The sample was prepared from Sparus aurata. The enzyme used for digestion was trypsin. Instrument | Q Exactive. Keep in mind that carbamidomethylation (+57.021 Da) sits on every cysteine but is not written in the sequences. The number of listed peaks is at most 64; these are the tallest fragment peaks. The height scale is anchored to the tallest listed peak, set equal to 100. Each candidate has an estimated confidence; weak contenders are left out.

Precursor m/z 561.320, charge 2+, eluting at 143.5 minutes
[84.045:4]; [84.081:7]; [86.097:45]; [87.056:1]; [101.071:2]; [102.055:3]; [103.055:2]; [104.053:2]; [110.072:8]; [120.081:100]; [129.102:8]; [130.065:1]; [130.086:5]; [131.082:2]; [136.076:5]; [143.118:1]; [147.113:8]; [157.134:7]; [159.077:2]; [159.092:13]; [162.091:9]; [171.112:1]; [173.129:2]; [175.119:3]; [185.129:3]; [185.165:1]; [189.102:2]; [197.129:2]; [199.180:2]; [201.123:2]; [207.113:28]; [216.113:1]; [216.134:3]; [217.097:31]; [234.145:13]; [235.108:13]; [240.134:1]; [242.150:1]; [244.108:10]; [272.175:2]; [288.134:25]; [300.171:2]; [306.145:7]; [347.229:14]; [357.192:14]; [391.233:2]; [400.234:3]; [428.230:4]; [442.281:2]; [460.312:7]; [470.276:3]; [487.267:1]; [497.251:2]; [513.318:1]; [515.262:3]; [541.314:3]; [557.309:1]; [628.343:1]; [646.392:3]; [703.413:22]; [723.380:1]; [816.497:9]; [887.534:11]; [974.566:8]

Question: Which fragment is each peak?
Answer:
84.08	imm K-NH3
86.10	imm L/I
120.08	imm F
129.10	y1-H2O
130.09	y1-NH3
131.08	internal SA-CO
143.12	internal LG-CO
147.11	y1
157.13	internal AL-CO
159.08	internal SA
159.09	imm W
171.11	internal LG
173.13	internal LS-CO
185.13	internal AL
201.12	internal LS
207.11	a2
216.11	internal GW-CO
216.13	y2-H2O
217.10	b2-H2O
234.15	y2
235.11	b2
242.15	internal ALG
244.11	internal GW
272.18	internal WI-CO
288.13	b3-H2O
300.17	internal WI
306.15	b3
347.23	y3
357.19	internal LGW
428.23	internal ALGW
460.31	y4
470.28	internal LGWI
646.39	y5
703.41	y6
816.50	y7
887.53	y8
974.57	y9

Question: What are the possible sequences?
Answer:
* FSALGWILSK | 99%